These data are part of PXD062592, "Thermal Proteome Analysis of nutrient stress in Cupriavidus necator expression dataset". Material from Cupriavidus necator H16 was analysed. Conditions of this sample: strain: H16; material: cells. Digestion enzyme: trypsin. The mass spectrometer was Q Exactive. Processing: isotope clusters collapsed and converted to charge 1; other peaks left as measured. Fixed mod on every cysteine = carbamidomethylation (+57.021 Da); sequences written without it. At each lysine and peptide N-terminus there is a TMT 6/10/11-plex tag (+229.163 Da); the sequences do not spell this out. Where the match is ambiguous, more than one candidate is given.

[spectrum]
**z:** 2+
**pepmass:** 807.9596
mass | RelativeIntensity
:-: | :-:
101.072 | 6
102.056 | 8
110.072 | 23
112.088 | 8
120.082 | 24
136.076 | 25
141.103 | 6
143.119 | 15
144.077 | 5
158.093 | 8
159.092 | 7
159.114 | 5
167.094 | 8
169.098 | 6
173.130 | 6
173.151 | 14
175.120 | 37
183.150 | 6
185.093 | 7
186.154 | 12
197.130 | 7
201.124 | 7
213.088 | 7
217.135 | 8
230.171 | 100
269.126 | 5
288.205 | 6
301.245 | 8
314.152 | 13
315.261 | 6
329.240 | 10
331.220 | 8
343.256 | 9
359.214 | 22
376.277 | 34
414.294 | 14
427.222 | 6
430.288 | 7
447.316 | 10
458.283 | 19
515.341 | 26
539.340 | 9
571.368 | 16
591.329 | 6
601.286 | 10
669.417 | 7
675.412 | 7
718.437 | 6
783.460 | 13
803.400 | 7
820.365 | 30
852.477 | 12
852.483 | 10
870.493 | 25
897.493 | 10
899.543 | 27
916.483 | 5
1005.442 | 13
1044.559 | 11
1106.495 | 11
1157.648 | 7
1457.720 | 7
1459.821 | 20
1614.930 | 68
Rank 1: EVLFGATQ[Deamidated]YK
Reliability: 95%
Modified residues: deamidation on Q8; Formula: C70[13C]8H121N13[15N]2O21; Theoretical neutral mass: 1613.9071 Da; Bonds covered: 6 of 9; Measured neutral mass: 1613.905 Da; Stretches of unproven order: G5-Q8
Fragment annotation:
* 376.28 = y_1+
* 539.34 = y_2+
* 897.49 = y_6+
* 1044.56 = y_7+
* 1157.65 = y_8+
* 359.21 = b_1+
* 458.28 = b_2+
* 571.37 = b_3+
* 718.44 = b_4+
* 331.22 = a_1+
* 430.29 = a_2+
* 1614.93 = precursor+
* 102.06 = E immonium
* 120.08 = F immonium
* 136.08 = Y immonium
* 230.17 = whole tag